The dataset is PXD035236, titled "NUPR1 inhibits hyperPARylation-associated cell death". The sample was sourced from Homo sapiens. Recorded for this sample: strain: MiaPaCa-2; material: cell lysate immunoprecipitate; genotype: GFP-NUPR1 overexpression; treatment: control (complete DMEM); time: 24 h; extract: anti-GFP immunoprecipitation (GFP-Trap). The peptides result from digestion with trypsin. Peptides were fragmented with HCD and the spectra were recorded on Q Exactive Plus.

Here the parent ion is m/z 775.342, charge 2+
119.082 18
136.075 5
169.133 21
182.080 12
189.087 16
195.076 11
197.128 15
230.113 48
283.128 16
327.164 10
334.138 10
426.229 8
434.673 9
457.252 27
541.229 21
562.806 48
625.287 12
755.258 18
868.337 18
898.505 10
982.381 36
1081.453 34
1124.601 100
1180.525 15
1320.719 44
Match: HDSGDQDINVVSTY
Posterior probability: 0.99
Modified residues: none
Theoretical neutral mass: 1548.6692 Da
Intensity explained: 31%
Backbone bonds with an ion: 7 of 13
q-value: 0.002
Taxon: Homo sapiens
Termini: one end was not made by the enzyme
Residues the ladder does not order: H1-D7
Ions assigned:
119.082 18 unknown
136.075 5 immonium Y
169.133 21 unknown
182.080 12 y1
189.087 16 unknown
195.076 11 unknown
197.128 15 unknown
230.113 48 unknown
283.128 16 y2
327.164 10 unknown
334.138 10 unknown
426.229 8 unknown
434.673 9 b8²⁺
457.252 27 unknown
541.229 21 b10²⁺
562.806 48 unknown
625.287 12 unknown
755.258 18 b7
868.337 18 b8
898.505 10 unknown
982.381 36 b9
1081.453 34 b10
1124.601 100 unknown
1180.525 15 b11
1320.719 44 unknown